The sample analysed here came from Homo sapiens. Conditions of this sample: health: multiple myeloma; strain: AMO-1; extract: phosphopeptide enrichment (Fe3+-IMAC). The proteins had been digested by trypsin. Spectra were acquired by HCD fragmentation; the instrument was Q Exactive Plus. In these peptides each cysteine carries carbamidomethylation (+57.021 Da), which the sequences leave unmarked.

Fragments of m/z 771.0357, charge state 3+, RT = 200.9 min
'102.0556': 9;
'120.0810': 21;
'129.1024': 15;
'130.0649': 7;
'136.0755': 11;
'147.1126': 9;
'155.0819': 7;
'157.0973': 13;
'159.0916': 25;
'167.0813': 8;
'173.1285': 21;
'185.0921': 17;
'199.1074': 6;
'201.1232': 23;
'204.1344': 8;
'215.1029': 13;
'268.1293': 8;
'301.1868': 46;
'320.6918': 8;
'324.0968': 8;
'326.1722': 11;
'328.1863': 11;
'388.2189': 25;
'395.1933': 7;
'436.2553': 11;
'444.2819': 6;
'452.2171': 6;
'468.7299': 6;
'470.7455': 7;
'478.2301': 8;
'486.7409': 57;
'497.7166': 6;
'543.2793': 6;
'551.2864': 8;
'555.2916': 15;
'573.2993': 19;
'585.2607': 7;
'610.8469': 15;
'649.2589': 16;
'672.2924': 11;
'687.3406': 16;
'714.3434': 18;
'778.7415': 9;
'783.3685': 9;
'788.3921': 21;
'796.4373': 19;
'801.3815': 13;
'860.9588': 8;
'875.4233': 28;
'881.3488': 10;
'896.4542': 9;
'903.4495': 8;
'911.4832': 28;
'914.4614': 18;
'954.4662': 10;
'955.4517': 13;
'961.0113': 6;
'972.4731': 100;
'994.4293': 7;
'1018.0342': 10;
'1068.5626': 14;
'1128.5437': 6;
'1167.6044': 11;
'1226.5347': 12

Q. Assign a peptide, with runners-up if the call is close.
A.
* VGS[Phospho]PLDYSLVDLPSTNGQSPGK (prob. 0.99)

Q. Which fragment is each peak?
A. 147.1126 = y1+ | 204.1344 = y2+ | 301.1868 = y3+ | 388.2189 = y4+ | 573.2993 = y6+ | 687.3406 = y7+ | 788.3921 = y8+ | 875.4233 = y9+ | 972.4731 = y10+ | 486.7409 = y10++ | 543.2793 = y11++ | 157.0973 = b2+ | 324.0968 = b3+ | 649.2589 = b6+ | 1226.5347 = b11+ | 555.2916 = y6-H2O+ | 954.4662 = y10-H2O+ | 955.4517 = y10-NH3+ | 478.2301 = y10-NH3++ | 436.2553 = b5-H3PO4+ | 551.2864 = b6-H3PO4+ | 714.3434 = b7-H3PO4+ | 801.3815 = b8-H3PO4+ | 881.3488 = b8-H2O+ | 914.4614 = b9-H3PO4+ | 994.4293 = b9-H2O+ | 129.1024 = a2+ | 155.0819 = int PG | 167.0813 = int PS-H2O | 173.1285 = int SL-CO | 185.0921 = int PS | 201.1232 = int SL | 215.1029 = int VD | 326.1722 = int PLD | 328.1863 = int LVD | 585.2607 = int PSTNGQ | 136.0755 = immonium Y

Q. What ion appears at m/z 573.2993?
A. It is y6+ at m/z 573.2993: the last 6 residues (GQSPGK), charge 1+.